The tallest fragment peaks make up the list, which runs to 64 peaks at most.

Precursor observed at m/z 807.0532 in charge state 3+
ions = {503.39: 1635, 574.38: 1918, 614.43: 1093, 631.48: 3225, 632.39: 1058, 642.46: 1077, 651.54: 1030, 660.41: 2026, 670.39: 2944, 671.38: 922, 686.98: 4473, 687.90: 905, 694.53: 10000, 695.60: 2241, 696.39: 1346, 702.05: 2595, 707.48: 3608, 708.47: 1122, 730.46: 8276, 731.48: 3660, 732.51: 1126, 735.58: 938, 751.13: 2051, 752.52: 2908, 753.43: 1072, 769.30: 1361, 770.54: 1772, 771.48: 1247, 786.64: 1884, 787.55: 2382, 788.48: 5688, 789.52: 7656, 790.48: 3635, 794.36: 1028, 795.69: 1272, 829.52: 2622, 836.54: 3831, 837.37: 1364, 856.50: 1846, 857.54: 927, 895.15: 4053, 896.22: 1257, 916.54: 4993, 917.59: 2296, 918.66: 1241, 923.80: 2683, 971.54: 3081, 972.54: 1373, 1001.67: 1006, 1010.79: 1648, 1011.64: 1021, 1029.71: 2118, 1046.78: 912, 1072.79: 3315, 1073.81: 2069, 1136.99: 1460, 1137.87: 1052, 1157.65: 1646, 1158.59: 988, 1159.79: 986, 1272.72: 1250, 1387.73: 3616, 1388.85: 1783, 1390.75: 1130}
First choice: AQEAC[Propionamide]GPLEM[Oxidation]DSALSVVQNLEK
Assignment confidence: 0.30
Other contenders: AQEAC[Propionamide]GP[Oxidation]LEMDSALSVVQNLEK [0.05]; something else [0.65]
These differ only in where the modification sits.
Interpreted peaks, taking the likeliest candidate: 503.39 y4+, 631.48 y5+, 730.46 y6+, 829.52 y7+, 916.54 y8+, 1029.71 y9+, 923.80 y17++, 1010.79 y18++, 574.38 b5+, 660.41 b12++, 1390.75 b13+, 752.52 b14++, 1072.79 b20++, 614.43 y5-NH3+, 686.98 b13-H2O++, 836.54 b16-H2O++, 895.15 y16++ or b17++, 632.39 y5+ iso1, 731.48 y6+ iso1, 917.59 y8+ iso1

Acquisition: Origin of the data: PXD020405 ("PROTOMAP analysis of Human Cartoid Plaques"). Sample: Homo sapiens. The sample: material: carotid atherosclerotic plaque tissue; clinical group: carotid atherosclerosis; method: SDS-PAGE in-gel tryptic digest, label-free LC-MS/MS; fraction: gel band 2. The protease used was trypsin. Fragmentation used: CID. Fragment masses are of low resolution, good to about 0.5 m/z.